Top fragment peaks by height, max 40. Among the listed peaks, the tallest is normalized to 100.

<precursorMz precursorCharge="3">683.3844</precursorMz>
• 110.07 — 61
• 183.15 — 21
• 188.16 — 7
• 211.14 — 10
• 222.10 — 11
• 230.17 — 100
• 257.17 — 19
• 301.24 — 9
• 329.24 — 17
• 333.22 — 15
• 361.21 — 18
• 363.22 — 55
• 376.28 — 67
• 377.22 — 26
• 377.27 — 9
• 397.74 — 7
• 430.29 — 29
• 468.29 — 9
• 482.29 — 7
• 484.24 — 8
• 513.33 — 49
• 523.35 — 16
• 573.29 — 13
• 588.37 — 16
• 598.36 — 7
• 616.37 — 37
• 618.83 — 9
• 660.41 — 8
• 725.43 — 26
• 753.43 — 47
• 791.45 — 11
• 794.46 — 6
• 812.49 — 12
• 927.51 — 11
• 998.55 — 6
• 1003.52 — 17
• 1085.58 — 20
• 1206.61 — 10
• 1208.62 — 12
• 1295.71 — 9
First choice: [TMT6plex]-VTWHPLSADEGLHK[TMT6plex]
Conf.: confident, 99%
Mods: a TMT 6/10/11-plex tag on the N-terminus and a TMT 6/10/11-plex tag on K14 | Bond coverage: 10 of 13 | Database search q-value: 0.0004 | Taxon: Homo sapiens | Measured neutral mass: 2047.131 Da | Order not fixed by the main ion series: P5-L6, E10-L12
Fragment assignments:
376.28 → y_1
513.33 → y_2
257.17 → y_2²⁺
812.49 → y_5
927.51 → y_6
998.55 → y_7
1085.58 → y_8
1295.71 → y_10
329.24 → b_1
430.29 → b_2
616.37 → b_3
753.43 → b_4
377.22 → b_4²⁺
482.29 → b_6²⁺
618.83 → b_9²⁺
397.74 → y_5-H2O²⁺
301.24 → a_1
588.37 → a_3
725.43 → a_4
183.15 → internal PL-CO
211.14 → internal PL
484.24 → internal PLSAD
110.07 → imm. H
230.17 → whole tag
Looks chimeric with: [TMT6plex]-MPDMHFK[TMT6plex], charge 2, m/z 682.37; its peaks: y_2 523.35, b_3 573.29, y_3 660.41, y_4 791.45, y_6 1003.52

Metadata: The analysed material came from Homo sapiens. Synovial tissue lysed in SDT buffer (SDS, Tris, DTT), trypsin digestion, TMT labelling, high pH reversed-phase fractionation into fractions, LC-MS/MS on Q Exactive. Proteins were subjected to digestion with trypsin. Spectra from Q Exactive, fragmentation method HCD.